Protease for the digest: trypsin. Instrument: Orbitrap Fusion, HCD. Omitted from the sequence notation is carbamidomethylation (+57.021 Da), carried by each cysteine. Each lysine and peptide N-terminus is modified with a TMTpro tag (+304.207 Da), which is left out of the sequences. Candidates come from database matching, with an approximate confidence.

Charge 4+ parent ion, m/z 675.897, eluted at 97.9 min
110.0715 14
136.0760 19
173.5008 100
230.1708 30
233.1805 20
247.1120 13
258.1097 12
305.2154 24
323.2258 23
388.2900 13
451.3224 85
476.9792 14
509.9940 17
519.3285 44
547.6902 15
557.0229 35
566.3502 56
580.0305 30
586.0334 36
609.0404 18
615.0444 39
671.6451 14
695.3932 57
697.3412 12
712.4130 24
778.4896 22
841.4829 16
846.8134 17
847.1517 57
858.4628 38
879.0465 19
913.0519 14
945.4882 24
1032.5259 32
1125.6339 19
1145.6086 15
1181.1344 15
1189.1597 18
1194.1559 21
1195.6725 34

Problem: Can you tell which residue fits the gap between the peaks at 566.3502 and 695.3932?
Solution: The residue matching the gap of 129.0430 is glutamate (E), residue mass 129.0426.

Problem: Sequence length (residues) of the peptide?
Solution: A total of 12 residues.

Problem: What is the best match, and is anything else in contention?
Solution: KKEEQLSSYEDK
Confidence in the match: 99%
Runners-up: none in contention

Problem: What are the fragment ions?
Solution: 136.0760 imm Y | 258.1097 internal EQ | 305.2154 intact tag | 451.3224 y1 | 519.3285 b5³⁺ | 557.0229 b6³⁺ | 566.3502 y2 | 586.0334 b7³⁺ | 615.0444 b8³⁺ | 671.6451 precursor-NH3⁴⁺ | 695.3932 y3 | 712.4130 b10³⁺ | 778.4896 b5²⁺ | 858.4628 y4 | 913.0519 b8-H2O²⁺ | 945.4882 y5 | 1032.5259 y6 | 1125.6339 b11²⁺ | 1145.6086 y7

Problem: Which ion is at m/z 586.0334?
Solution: For m/z 586.0334, the assignment is b7³⁺: the first 7 residues (KKEEQLS), charge 3+.

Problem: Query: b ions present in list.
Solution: b5, b6, b7, b8, b10 and b11.